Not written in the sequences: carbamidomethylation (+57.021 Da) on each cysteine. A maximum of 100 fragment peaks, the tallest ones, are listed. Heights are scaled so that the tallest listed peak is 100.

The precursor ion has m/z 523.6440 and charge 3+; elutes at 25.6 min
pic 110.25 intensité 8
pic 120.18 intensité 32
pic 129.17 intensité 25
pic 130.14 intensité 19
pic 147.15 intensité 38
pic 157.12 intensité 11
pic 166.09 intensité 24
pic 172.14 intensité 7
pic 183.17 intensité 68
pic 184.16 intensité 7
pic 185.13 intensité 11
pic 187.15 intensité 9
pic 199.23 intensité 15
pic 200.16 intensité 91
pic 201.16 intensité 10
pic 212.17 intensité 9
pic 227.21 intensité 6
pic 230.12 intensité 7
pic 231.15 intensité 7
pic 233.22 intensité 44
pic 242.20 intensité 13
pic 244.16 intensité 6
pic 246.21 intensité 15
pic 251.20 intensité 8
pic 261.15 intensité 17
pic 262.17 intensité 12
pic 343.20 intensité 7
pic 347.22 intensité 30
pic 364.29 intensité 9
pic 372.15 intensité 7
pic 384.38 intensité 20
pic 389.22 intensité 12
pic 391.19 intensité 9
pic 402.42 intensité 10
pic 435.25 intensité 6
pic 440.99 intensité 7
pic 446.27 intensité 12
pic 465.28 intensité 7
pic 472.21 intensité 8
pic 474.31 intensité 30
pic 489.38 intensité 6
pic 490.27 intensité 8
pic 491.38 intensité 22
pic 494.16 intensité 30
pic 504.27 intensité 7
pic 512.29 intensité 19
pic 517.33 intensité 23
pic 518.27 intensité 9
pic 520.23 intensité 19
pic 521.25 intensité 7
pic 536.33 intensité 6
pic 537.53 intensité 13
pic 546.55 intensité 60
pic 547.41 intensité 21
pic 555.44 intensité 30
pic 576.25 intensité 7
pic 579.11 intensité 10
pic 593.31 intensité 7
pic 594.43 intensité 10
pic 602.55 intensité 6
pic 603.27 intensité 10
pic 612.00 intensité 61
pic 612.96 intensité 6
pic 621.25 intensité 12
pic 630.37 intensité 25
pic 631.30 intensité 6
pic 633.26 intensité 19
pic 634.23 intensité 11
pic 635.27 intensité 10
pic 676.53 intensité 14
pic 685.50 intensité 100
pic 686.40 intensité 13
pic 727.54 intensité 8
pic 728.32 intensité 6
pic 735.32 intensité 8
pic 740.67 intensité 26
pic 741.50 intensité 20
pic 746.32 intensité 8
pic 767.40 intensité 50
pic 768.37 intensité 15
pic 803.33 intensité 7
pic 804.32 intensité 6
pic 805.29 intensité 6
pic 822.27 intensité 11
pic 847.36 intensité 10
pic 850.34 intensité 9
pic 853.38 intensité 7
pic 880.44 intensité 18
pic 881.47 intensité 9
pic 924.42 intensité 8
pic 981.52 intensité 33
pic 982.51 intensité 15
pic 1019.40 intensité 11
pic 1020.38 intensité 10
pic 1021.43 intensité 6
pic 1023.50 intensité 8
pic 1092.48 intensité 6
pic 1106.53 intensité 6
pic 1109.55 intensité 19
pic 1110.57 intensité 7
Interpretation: AQFLQTLHLAVTVK (prob. 99%)
Mods: none; Formula: C73H121N19O19; Error: +1.0 ppm; Bonds covered: 10 of 13; Source protein: Integrator complex subunit 7 (defl, Q9VT41); Residues: 670-683; Protein's organism: Drosophila melanogaster
Fragment annotation: 147.15 (y1), 246.21 (y2), 446.27 (y4), 517.33 (y5), 630.37 (y6), 767.40 (y7), 384.38 (y7++), 880.44 (y8), 440.99 (y8++), 981.52 (y9), 491.38 (y9++), 1109.55 (y10), 555.44 (y10++), 685.50 (y12++), 200.16 (b2), 129.17 (y1-H2O), 546.55 (y10-H2O++), 183.17 (b2-NH3), 172.14 (a2), 347.22 (y3 or b3), 612.00 (y11++ or b11++), 110.25 (H immonium), 120.18 (F immonium), 518.27 (y5 13C), 631.30 (y6 13C), 768.37 (y7 13C), 881.47 (y8 13C), 982.51 (y9 13C), 1110.57 (y10 13C)

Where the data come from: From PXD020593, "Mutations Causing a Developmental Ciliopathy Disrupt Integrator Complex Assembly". Species listed for the study: Drosophila melanogaster and Homo sapiens. The peptides result from digestion with trypsin. MS used: Orbitrap Fusion. Fragments were measured at unit resolution, so match them within 0.5 m/z.